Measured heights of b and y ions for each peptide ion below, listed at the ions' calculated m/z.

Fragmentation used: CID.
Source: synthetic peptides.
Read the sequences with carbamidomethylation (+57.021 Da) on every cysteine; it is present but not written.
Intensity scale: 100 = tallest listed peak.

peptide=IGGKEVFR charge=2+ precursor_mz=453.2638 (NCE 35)
171.113 3 b2
175.119 7 y1
228.134 1 b3
243.140 4 b5²⁺
275.653 1 y4²⁺
322.187 8 y2
339.700 8 y5²⁺
356.229 5 b4
366.208 1 b7²⁺
368.211 32 y6²⁺
396.722 100 y7²⁺
421.256 18 y3
485.272 6 b5
550.298 47 y4
584.340 4 b6
678.393 4 y5
731.409 6 b7
735.415 11 y6
792.436 21 y7

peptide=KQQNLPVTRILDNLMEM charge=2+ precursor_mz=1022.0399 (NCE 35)
385.219 1 b3
410.141 4 y3
455.261 2 b8²⁺
499.262 3 b4
523.225 1 y4
533.312 1 b9²⁺
567.786 6 y9²⁺
589.854 1 b10²⁺
612.346 13 b5
618.310 1 y10²⁺
637.268 7 y5
646.396 4 b11²⁺
703.909 22 b12²⁺
709.399 2 b6
716.370 4 y12²⁺
752.295 10 y6
760.931 14 b13²⁺
808.468 19 b7
817.473 45 b14²⁺
829.934 3 y14²⁺
882.993 44 b15²⁺
909.515 10 b8
947.514 100 b16²⁺
978.463 6 y8
1065.616 7 b9
1134.565 7 y9
1178.700 14 b10
1235.612 12 y10
1291.784 28 b11
1334.681 3 y11
1406.811 60 b12
1431.733 71 y12
1520.854 4 b13
1544.818 8 y13
1633.938 3 b14
1658.860 6 y14
1764.979 1 b15
1786.919 7 y15
1894.021 1 b16
1914.978 1 y16

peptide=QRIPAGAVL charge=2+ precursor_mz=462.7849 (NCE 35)
132.102 1 y1
231.170 6 y2
248.156 1 b4²⁺
283.674 1 b5²⁺
285.167 1 b2
302.207 1 y3
347.703 11 b7²⁺
359.229 1 y4
397.238 100 b8²⁺
495.304 1 b4
527.319 4 y6
566.341 2 b5
623.362 1 b6
640.403 1 y7
694.399 21 b7
793.468 6 b8
796.504 1 y8

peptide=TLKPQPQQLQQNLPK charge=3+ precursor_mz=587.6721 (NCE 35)
172.121 1 b3²⁺
215.139 8 b2
236.150 1 y4²⁺
244.166 31 y2
284.676 1 b5²⁺
300.179 1 y5²⁺
333.203 1 b6²⁺
343.234 11 b3
357.250 6 y3
364.208 3 y6²⁺
397.232 20 b7²⁺
420.751 8 y7²⁺
440.287 1 b4
461.261 24 b8²⁺
471.293 8 y4
484.780 8 y8²⁺
517.803 20 b9²⁺
548.809 1 y9²⁺
568.345 26 b5
597.336 27 y10²⁺
599.351 15 y5
645.862 6 b11²⁺
661.365 1 y11²⁺
665.398 1 b6
702.883 6 b12²⁺
709.891 100 y12²⁺
727.410 38 y6
759.425 90 b13²⁺
773.939 80 y13²⁺
793.457 11 b7
807.952 6 b14²⁺
830.481 2 y14²⁺
840.494 25 y7
921.515 6 b8
968.552 22 y8
1034.599 4 b9
1096.611 1 y9
1162.658 1 b10
1193.664 1 y10